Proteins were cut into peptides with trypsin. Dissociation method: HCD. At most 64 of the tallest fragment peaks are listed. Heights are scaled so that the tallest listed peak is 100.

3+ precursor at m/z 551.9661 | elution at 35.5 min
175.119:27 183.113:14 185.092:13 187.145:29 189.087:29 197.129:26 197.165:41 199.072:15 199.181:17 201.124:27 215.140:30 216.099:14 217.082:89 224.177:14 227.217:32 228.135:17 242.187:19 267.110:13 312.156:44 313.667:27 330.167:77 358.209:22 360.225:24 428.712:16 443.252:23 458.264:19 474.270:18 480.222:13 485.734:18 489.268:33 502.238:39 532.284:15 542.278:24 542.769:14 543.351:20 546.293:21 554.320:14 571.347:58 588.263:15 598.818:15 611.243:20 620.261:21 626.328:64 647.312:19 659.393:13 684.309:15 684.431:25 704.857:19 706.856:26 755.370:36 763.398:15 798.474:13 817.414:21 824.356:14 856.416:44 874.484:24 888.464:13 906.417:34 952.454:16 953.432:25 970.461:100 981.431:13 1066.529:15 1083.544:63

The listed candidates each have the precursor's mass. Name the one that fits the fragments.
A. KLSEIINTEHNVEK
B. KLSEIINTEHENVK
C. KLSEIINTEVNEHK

Answer: B

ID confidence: confident, 99%
Marked peaks:
m/z 360.225: y3 +NVK
m/z 489.268: y4 +E
m/z 626.328: y5 +H
m/z 313.667: y5++
m/z 755.370: y6 +E
m/z 856.416: y7 +T
m/z 428.712: y7++
m/z 970.461: y8 +N
m/z 485.734: y8++
m/z 1083.544: y9 +I
m/z 542.278: y9++
m/z 598.818: y10++ +I
m/z 706.856: y12++ +SE
m/z 763.398: y13++ +L
m/z 242.187: b2 +KL
m/z 458.264: b4 +SE
m/z 571.347: b5 +I
m/z 684.431: b6 +I
m/z 798.474: b7 +N
m/z 704.857: b12++
m/z 952.454: y8-H2O
m/z 953.432: y8-NH3
m/z 1066.529: y9-NH3
m/z 224.177: b2-H2O
m/z 554.320: b5-NH3
m/z 543.351: a5
m/z 546.293: parent-NH3+++
m/z 183.113: LS-H2O internal
m/z 189.087: SE-CO internal
m/z 199.072: SE-H2O internal
m/z 201.124: LS internal
m/z 216.099: NT internal
m/z 217.082: SE internal
m/z 228.135: IN internal
m/z 267.110: EH internal
m/z 312.156: LSE-H2O internal
m/z 330.167: LSE internal
m/z 443.252: LSEI internal
m/z 480.222: HENV internal